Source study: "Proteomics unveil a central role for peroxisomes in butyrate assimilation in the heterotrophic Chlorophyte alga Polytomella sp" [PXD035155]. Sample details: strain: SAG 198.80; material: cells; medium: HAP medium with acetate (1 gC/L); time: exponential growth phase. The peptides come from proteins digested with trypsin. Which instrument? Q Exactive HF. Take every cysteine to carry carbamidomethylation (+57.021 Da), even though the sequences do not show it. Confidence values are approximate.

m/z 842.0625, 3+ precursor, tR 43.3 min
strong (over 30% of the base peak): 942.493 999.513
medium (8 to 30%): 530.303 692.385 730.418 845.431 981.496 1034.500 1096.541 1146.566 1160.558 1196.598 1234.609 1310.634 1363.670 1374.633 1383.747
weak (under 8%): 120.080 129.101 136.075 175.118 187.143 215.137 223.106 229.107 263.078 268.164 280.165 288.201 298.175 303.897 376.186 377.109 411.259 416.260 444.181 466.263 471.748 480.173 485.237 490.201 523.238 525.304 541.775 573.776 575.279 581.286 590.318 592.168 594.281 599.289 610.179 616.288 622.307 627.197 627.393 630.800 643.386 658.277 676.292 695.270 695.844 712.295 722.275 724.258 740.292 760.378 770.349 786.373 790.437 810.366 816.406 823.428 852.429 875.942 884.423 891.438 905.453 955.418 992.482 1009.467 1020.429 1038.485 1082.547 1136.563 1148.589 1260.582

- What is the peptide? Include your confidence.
    SYNDM[Oxidation]LPSILNNM[Oxidation]GPDSLNQLR (secure)

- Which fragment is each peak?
  136.075 is Imm-Y, 175.118 is y1, 223.106 is a2, 280.165 is int LPS-18, 288.201 is y2, 298.175 is int LPS, 377.109 is int NDM[Oxidation], 411.259 is int LPSI, 416.260 is y3, 471.748 is y8^2+, 480.173 is b4, 530.303 is y4, 573.776 is y10^2+, 610.179 is b5-17, 627.197 is b5, 630.800 is y11^2+, 643.386 is y5, 676.292 is b6-64, 712.295 is a6, 722.275 is b6-18, 730.418 is y6, 740.292 is b6, 845.431 is y7, 884.423 is y16-17^2+, 942.493 is y8, 981.496 is y9-18, 999.513 is y9, 1020.429 is b9-17, 1082.547 is y10-64, 1146.566 is y10, 1196.598 is y11-64, 1260.582 is y11, 1310.634 is y12-64, 1374.633 is y12

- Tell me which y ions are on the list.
  y1, y2, y3, y4, y5, y6, y7, y8, y9, y10, y11 and y12.

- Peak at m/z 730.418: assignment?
  The peak at m/z 730.418 belongs to y6, i.e. the last 6 residues (SLNQLR), charge 1+.

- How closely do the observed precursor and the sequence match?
  Expected m/z 842.0651; deviation -3.0 ppm.

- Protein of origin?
  Nascent polypeptide-associated complex subunit beta (PPAR00522_LOCUS12989, A0A6U0WIK2, Polytomella parva), residues 92 to 113.